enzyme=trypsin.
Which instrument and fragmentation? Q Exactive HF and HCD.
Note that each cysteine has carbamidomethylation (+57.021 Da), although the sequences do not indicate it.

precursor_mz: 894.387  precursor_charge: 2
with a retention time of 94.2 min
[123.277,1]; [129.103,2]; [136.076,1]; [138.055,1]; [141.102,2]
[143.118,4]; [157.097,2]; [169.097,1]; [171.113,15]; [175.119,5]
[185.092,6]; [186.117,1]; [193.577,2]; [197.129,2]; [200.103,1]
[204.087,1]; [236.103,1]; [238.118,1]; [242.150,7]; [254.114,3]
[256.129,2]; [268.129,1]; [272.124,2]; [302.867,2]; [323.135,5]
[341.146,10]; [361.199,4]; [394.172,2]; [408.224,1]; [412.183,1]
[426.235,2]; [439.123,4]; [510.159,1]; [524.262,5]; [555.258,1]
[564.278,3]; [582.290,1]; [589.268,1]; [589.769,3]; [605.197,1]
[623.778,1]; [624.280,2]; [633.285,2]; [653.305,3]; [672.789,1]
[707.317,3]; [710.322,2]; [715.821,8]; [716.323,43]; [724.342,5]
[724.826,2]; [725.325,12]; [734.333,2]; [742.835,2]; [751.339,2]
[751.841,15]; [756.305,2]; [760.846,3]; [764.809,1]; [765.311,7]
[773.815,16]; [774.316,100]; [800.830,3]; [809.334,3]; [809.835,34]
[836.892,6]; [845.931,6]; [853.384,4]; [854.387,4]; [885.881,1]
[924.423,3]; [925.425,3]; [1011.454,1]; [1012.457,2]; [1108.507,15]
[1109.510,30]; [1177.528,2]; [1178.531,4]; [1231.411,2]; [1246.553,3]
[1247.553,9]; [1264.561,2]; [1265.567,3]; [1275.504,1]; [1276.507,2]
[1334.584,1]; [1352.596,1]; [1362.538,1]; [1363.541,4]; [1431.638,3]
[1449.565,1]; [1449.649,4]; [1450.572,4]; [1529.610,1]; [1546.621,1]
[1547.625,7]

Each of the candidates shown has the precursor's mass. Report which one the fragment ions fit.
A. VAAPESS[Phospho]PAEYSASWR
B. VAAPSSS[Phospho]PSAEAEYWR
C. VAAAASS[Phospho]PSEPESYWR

Answer B: VAAPSSS[Phospho]PSAEAEYWR. Ion types: b and y; matched: 8 for A, 18 for B and 8 for C.

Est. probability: 0.99
Fragment annotation:
imm(Y) 136.076
a2+ 143.118
b2+ 171.113
y1+ 175.119
APS-H2O internal 238.118
b3+ 242.150
PSS-H2O internal 254.114
APS internal 256.129
PSS internal 272.124
y2+ 361.199
b5-H2O+ 408.224
b5+ 426.235
PSSS[Phospho] internal 439.123
y3+ 524.262
b7-H3PO4+ 582.290
y10-H3PO4++ 589.268
y4+ 653.305
y5-NH3+ 707.317
y5+ 724.342
y13-H3PO4++ 724.826
y13-H2O++ 764.809
y13++ 773.815
y14++ 809.334
y6+ 853.384
prec-NH3++ 885.881
y7+ 924.423
y7+ isotope 925.425
y8+ 1011.454
y9+ 1108.507
y10-H3PO4+ 1177.528
y11-H3PO4+ 1264.561
y10+ 1275.504
y11+ 1362.538
y12+ 1449.565
y13+ 1546.621